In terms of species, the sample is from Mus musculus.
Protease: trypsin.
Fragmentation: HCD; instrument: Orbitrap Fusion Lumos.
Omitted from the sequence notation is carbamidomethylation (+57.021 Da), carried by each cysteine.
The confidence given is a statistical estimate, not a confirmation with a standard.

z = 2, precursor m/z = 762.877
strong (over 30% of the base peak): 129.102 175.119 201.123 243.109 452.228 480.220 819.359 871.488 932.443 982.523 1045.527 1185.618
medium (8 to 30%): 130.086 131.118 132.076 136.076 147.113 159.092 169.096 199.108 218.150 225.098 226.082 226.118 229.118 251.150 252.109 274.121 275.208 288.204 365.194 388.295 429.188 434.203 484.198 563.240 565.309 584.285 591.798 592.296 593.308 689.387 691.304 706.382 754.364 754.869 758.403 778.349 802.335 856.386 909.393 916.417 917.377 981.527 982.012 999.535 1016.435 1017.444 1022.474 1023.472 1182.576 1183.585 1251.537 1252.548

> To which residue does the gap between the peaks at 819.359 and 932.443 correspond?
The interval measures 113.084 and matches leucine or isoleucine (L/I), residue mass 113.084.

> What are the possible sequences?
DLNHLLQQESGN[Deamidated]R (very strong)

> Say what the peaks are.
175.119,y1
201.123,a2
229.118,b2
365.194,internal-LNH
434.203,y4
452.228,a4
480.220,b4
563.240,y5
565.309,a5
591.798,y10^2
592.296,y10^2 isotope
593.308,b5
691.304,y6
706.382,b6
754.364,precursor-17^2
754.869,precursor-17^2 isotope
802.335,y7-17
819.359,y7
932.443,y8
1045.527,y9
1182.576,y10
1183.585,y10 isotope

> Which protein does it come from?
ERC protein 2 (Erc2, Q6PH08), residues 237 to 249.

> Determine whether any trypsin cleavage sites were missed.
No, none.